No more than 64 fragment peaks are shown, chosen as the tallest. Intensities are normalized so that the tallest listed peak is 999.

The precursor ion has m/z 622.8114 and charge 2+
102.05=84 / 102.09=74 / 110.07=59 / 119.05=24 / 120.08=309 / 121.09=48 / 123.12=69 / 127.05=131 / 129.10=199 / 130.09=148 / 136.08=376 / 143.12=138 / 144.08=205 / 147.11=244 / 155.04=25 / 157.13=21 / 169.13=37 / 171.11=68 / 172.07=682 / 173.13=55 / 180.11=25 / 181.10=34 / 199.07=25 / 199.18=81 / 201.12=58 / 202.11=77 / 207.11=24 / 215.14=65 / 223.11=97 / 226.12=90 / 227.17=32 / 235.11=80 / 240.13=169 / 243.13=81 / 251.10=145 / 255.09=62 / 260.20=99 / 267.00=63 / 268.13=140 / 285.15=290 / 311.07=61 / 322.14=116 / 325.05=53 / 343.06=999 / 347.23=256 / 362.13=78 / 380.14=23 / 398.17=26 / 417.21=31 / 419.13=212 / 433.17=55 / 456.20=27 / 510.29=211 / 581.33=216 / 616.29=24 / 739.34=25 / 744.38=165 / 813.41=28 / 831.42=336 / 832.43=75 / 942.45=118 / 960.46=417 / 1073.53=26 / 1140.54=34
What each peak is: 147.11 [y1+]; 260.20 [y2+]; 347.23 [y3+]; 510.29 [y4+]; 581.33 [y5+]; 744.38 [y6+]; 831.42 [y7+]; 960.46 [y8+]; 1073.53 [y9+]; 172.07 [b2+]; 285.15 [b3+]; 129.10 [y1-H2O+]; 130.09 [y1-NH3+]; 813.41 [y7-H2O+]; 942.45 [y8-H2O+]; 155.04 [b2-NH3+]; 268.13 [b3-NH3+]; 144.08 [a2+]; 143.12 [int GL-CO]; 171.11 [int GL]; 173.13 [int SL-CO]; 201.12 [int SL]; 207.11 [int YA-CO]; 215.14 [int LE-CO]; 223.11 [int SY-CO]; 235.11 [int YA]; 243.13 [int LE]; 251.10 [int SY]; 322.14 [int SYA]; 362.13 [int ESY-H2O]; 380.14 [int ESY]; 398.17 [int YAY]; 102.05 [Imm-E]; 136.08 [Imm-Y]
Sequence: NGLESYAYSLK
Estimated probability: 0.99
Chemical formula: C56H85N13O19
Mass error: -0.2 ppm
Bond coverage: 9 of 10
Observed mass: 1243.608 Da

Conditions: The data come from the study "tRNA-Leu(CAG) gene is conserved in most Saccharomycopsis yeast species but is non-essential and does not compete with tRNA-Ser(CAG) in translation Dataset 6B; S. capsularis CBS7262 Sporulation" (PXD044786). The biological material was derived from Saccharomycopsis capsularis. The digesting enzyme was trypsin. Instrument | Q Exactive. Multiply charged fragments may be listed at their singly charged m/z, since the data were charge-deconvoluted.